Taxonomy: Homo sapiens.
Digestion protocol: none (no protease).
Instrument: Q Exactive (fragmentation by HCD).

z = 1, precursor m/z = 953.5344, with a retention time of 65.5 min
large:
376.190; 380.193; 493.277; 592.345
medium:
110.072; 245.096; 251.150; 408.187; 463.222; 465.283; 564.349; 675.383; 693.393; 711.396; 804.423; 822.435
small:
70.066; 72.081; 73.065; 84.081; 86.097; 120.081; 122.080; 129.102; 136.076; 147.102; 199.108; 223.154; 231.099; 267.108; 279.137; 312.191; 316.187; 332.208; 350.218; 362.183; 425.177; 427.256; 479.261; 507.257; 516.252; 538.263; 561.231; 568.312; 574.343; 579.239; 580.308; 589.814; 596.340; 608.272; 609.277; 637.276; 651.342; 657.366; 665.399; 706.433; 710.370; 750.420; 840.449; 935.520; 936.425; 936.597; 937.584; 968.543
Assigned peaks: y5 = 574.343; y6 +H = 711.396; y7 +E = 840.449; b3 +LEH = 380.193; b4 +L = 493.277; b5 +V = 592.345; b6 +T = 693.393; b7 +E = 822.435; b6-H2O = 675.383; b7-H2O = 804.423; a4 = 465.283; a5 = 564.349; a6 = 665.399; prec-H2O = 935.520; int HL-CO = 223.154; int TE = 231.099; int HL = 251.150; int EH = 267.108; int HLV = 350.218; int EHLV = 479.261; V immonium = 72.081; L/I immonium = 86.097; H immonium = 110.072
Possible peptides: {"LEHLVTEL": "99%"}
Modified residues: none
Theoretical neutral mass: 952.5229 Da
Share of listed intensity explained: 56%
Organism: Homo sapiens
Observed mass: 952.527 Da